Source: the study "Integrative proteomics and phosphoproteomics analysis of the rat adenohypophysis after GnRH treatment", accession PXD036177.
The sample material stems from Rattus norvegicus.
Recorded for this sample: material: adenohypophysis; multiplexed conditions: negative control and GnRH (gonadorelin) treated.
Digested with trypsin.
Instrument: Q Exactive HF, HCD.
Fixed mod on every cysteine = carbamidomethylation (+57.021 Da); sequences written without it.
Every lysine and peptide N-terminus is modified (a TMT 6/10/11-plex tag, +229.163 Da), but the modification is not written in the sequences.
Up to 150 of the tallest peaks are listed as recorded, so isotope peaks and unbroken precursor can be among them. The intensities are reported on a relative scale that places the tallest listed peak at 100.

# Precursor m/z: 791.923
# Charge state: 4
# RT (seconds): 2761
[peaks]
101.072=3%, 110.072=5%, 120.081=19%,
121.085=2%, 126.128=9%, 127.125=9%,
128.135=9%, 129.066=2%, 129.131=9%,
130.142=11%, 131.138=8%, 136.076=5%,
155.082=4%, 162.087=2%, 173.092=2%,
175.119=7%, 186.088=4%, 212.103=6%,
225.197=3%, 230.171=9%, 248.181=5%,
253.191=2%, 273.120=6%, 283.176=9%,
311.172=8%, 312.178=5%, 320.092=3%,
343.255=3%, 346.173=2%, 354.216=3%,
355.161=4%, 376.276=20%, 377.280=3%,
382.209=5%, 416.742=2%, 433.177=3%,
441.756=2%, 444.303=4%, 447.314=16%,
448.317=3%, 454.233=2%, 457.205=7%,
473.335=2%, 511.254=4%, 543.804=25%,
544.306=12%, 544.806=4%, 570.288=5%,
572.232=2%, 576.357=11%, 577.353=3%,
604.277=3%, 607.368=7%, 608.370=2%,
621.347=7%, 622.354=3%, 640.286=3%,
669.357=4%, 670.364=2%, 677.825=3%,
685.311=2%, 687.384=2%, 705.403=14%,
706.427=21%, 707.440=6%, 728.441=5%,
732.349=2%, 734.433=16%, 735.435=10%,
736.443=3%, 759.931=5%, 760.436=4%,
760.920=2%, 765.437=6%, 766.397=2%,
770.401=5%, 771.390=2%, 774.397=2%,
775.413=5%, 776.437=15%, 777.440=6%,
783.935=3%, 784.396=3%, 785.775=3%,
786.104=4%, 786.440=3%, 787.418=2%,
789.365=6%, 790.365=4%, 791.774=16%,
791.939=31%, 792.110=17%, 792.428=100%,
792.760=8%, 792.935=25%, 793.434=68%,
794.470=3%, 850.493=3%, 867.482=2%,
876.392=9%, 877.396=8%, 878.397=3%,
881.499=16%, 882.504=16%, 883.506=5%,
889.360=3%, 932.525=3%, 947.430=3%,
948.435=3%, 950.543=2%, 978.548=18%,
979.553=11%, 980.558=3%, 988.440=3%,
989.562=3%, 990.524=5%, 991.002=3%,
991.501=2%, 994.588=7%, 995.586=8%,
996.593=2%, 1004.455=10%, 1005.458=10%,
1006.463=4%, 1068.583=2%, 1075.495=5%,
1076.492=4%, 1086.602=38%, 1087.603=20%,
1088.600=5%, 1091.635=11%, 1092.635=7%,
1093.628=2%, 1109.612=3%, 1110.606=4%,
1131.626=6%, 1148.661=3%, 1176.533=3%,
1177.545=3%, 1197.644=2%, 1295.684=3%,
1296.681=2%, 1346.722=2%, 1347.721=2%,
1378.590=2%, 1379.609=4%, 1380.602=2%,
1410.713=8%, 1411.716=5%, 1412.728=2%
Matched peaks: 376.276 y1+ +K; 447.314 y2+ +A; 576.357 y3+ +E; 705.403 y4+ +E; 776.437 y5+ +A; 932.525 y7+ +GV; 989.562 y8+ +G; 1086.602 y9+ +P; 543.804 y9++; 444.303 b2+ +TI; 607.368 b3+ +Y; 706.427 b4+ +V; 850.493 b6+ +SG; 978.548 b7+ +Q; 1091.635 b8+ +I; 1148.661 b9+ +G; 1295.684 b10+ +M(ox); 1410.713 b11+ +D; 687.384 y4-H2O+; 1068.583 y9-H2O+; 1131.626 b9-NH3+; 1346.722 b11-CH4SO+; 787.418 precursor-H2O++++; 155.082 internal PG; 186.088 internal GQ; 212.103 internal PGG; 273.120 internal SGQ; 311.172 internal VPGG; 320.092 internal GM(ox)D; 382.209 internal PGGVA; 433.177 internal IGM(ox)D; 457.205 internal PSSGQ; 511.254 internal PGGVAE; 570.288 internal PSSGQL; 101.072 Q immonium; 136.076 Y immonium; 230.171 tag ion; 126.128 reporter; 127.125 reporter; 128.135 reporter; 129.131 reporter; 130.142 reporter; 131.138 reporter; 377.280 y1+ iso1; 448.317 y2+ iso1; 544.306 y9++ iso1; 544.806 y9++ iso2; 608.370 b3+ iso1; 777.440 y5+ iso1; 979.553 b7+ iso1; 980.558 b7+ iso2; 1087.603 y9+ iso1; 1088.600 y9+ iso2; 1092.635 b8+ iso1; 1296.681 b10+ iso1; 1347.721 b11-CH4SO+ iso1; 1411.716 b11+ iso1; 1412.728 b11+ iso2
Leading candidate: TIYVSGQIGM(ox)DPSSGQLVPGGVAEEAK [99%]
Mods: oxidation on M10 | Elemental formula: C132[13C]8H228N32[15N]2O46S | Matched intensity: 42% | Cleavages seen: 17 of 26 | Neutral mass: 3163.663 Da | Order not shown by the fragments: T1-I2, S5-G6, P12-V18, G21-V22